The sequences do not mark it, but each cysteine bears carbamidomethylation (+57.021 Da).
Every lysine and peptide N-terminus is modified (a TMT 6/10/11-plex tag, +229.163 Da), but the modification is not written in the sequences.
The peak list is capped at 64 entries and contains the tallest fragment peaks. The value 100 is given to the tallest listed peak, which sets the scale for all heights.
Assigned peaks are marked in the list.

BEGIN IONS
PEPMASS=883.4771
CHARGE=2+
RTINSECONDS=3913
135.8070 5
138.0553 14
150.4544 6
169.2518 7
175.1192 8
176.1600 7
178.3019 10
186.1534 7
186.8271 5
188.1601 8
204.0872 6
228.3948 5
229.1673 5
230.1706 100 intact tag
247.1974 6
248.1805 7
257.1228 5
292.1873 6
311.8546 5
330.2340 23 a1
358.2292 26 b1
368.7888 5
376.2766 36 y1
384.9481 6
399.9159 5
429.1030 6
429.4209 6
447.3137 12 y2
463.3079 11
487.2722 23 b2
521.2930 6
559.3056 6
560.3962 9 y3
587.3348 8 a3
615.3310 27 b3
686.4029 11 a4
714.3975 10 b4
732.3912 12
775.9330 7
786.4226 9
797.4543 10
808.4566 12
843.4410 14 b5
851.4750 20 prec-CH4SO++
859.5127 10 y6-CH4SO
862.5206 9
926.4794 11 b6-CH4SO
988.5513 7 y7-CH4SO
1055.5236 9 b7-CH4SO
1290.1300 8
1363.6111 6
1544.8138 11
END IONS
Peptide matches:
1. QEQVEM(ox)ESLAK, probability 99%
Mods: oxidation on M6; Monoisotopic mass: 1764.9333 Da; Mass error: +3.6 ppm; Matched intensity: 58%; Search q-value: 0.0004; Source protein: MICOS complex subunit Mic60 (Immt, Q8CAQ8)

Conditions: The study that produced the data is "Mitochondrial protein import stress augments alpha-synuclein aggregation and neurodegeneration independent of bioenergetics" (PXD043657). The sample originates from Mus musculus. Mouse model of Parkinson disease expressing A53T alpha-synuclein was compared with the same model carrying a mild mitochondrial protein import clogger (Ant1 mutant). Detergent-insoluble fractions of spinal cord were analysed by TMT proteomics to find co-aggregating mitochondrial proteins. Experimental condition: material: spinal cord, Triton X-100 insoluble fraction; extract: 0.5% Triton X-100 insoluble fraction. Digestion protease: trypsin. Note that the instrument was Orbitrap Fusion Lumos.